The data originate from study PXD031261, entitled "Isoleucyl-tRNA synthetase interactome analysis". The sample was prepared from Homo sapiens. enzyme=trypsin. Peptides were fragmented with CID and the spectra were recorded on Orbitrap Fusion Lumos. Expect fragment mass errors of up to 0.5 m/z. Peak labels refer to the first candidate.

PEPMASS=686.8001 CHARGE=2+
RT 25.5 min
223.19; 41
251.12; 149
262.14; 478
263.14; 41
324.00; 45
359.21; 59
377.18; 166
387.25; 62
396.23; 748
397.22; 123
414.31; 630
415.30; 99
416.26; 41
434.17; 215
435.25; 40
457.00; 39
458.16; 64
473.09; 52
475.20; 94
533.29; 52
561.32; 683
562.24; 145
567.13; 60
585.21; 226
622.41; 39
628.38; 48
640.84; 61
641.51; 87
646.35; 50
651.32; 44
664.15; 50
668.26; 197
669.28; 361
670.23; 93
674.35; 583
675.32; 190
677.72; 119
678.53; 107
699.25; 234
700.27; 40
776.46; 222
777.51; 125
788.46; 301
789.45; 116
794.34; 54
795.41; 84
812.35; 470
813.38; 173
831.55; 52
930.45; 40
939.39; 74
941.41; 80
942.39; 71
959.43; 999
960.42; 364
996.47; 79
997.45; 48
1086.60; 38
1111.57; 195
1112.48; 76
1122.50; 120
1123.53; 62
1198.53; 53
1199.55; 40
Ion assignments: y(8) 959.43; b(3)-H2O 396.23; b(4) 561.32; b(3) 414.31; b(5) 674.35; y(2) 262.14; y(7) 812.35; y(8) 13C 960.42; b(6) 788.46; y(6) 699.25; y(5) 585.21; y(4) 434.17; b(9) 1111.57; b(5) 13C 675.32; y(7) 13C 813.38; y(3) 377.18; b(2) 251.12; b(4) 13C 562.24; b(3)-H2O 13C 397.22; y(9) 1122.50; prec-H2O++ 677.72; b(6) 13C 789.45; b(3) 13C 415.30; y(7)-NH3 795.41; y(8)-H2O 941.41; b(8) 996.47; b(9) 13C 1112.48; b(7) 939.39; y(9) 13C 1123.53; y(5)-H2O 567.13; y(3)-H2O 359.21; y(7)-H2O 794.34; b(10) 1198.53; a(4) 533.29; a(5) 646.35; b(8) 13C 997.45; a(2) 223.19; y(6) 13C 700.27; b(10) 13C 1199.55; y(4) 13C 435.25
Best candidate: HIYFINC(+47.98)GDSR - highly likely
Calculated mass: 1371.5877 Da
Error: -1.5 ppm
Bond coverage: 9 of 10
Protein: Protein phosphatase 1B (PPM1B, O75688)
Protein positions: 143-153
Protein's organism: Homo sapiens
Neutral mass: 1371.586 Da
Stretches of unproven order: H1-I2